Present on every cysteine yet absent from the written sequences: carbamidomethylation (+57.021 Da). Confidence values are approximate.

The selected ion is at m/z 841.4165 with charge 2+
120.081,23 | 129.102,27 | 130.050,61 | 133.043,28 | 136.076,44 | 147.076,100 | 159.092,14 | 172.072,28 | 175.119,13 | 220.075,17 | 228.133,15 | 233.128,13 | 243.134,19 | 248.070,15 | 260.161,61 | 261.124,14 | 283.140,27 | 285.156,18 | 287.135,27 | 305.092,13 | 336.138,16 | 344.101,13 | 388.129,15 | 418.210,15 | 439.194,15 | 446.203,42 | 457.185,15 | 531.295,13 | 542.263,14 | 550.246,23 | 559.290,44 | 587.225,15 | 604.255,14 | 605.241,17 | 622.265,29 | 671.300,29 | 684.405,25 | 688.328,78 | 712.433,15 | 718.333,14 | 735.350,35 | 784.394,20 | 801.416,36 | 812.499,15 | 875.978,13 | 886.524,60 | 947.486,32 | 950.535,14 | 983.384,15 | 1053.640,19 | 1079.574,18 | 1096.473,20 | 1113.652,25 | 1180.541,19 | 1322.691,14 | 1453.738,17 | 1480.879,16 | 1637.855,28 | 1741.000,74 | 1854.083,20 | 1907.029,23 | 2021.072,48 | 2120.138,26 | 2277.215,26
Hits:
1. TGQFGMIPANYLELQ (90%)
Modified residues: none; Chemical formula: C76H116N18O23S; Precursor error: +0.2 ppm; Share of listed intensity explained: 41%; Backbone bonds with an ion: 6 of 14; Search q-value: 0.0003; Precursor neutral mass: 1680.818 Da; Order not shown by the fragments: T1-Q3, F4-M6, P8-Y11, L12-E13
Peaks accounted for:
- 120.08: immonium F
- 130.05: y1-NH3
- 136.08: immonium Y
- 147.08: y1
- 243.13: y2-NH3
- 260.16: y2
- 283.14: internal PAN
- 287.14: b3
- 336.14: internal FGM
- 446.20: internal PANY
- 559.29: internal PANYL
- 604.26: b6-H2O
- 605.24: b6-NH3
- 622.27: b6
- 688.33: internal PANYLE
- 735.35: b7
- 947.49: y8
- 1180.54: b11

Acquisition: The sample is from Nematostella vectensis. enzyme=trypsin. Data acquired on Q Exactive. The software merged each recognised isotope cluster into one peak at charge 1.